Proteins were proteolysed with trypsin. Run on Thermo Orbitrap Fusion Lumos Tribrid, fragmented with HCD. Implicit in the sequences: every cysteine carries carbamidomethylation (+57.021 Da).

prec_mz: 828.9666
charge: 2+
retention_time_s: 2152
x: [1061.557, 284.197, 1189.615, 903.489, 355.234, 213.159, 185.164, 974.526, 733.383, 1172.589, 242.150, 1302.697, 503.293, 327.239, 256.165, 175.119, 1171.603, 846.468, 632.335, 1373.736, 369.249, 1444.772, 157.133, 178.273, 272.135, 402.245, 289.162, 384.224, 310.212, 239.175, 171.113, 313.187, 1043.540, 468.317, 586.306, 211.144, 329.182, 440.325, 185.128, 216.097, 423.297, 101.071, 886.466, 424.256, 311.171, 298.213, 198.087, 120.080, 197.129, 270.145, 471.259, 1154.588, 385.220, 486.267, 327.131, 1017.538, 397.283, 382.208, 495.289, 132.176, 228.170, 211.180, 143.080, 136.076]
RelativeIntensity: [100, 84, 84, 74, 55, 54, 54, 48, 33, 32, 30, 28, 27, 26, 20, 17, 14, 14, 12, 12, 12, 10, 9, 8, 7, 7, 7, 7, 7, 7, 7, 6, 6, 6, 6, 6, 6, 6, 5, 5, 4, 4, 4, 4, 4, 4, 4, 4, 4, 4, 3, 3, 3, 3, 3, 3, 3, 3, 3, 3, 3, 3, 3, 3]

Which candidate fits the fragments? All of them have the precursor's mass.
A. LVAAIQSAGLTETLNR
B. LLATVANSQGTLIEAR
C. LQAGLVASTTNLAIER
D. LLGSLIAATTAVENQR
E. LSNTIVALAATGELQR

Option A: LVAAIQSAGLTETLNR. Matched b and y ions per candidate: 18 for A, 3 for B, 3 for C, 3 for D and 1 for E.

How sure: 99%
Annotated peaks:
Imm-Q 101.071
int AA 143.080
int AI-CO 157.133
int VA 171.113
y1 175.119
int AI 185.128
a2 185.164
int QS-H2O 198.087
b2 213.159
int QS 216.097
int IQ 242.150
int AAI 256.165
y2-NH3 272.135
b3 284.197
y2 289.162
int IQS-H2O 311.171
int AIQ 313.187
a4 327.239
int IQS 329.182
b4 355.234
int AAIQ 384.224
y3-NH3 385.220
y3 402.245
a5 440.325
b5 468.317
y4-NH3 486.267
y4 503.293
y11-H2O^2 586.306
y5 632.335
y6 733.383
y7 846.468
y8-NH3 886.466
y8 903.489
y9 974.526
y10-H2O 1043.540
y10 1061.557
y11-H2O 1171.603
y11-NH3 1172.589
y11 1189.615
y12 1302.697
y13 1373.736
y14 1444.772